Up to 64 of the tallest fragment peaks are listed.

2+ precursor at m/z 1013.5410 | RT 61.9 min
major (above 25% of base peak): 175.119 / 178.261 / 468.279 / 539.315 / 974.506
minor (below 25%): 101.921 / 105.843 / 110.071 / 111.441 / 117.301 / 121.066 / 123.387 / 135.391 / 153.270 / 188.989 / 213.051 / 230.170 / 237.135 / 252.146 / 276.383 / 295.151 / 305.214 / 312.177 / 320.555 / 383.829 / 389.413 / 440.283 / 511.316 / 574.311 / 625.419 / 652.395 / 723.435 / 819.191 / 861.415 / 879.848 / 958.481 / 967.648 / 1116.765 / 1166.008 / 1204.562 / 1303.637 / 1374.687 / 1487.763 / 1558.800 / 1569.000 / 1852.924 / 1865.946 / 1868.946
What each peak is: imm(H) (110.071), y1 (175.119), VH internal (237.135), y2-NH3 (295.151), whole tag (305.214), y2 (312.177), a1 (440.283), b1 (468.279), a2 (511.316), b2 (539.315), y4 (574.311), b3 (652.395), b4 (723.435), y7 (861.415), y8 (974.506), y10 (1204.562), y11 (1303.637), y12 (1374.687), y13 (1487.763), y14 (1558.800)
Interpretation: [+304.2071]-YAIAVN[+0.9840]DLGTEYVHR, 80%

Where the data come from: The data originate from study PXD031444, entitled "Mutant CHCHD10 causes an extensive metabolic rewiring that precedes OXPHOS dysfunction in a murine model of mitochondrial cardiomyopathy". Organism(s): Mus musculus. enzyme=trypsin. Which instrument and fragmentation? Orbitrap Fusion Lumos and HCD.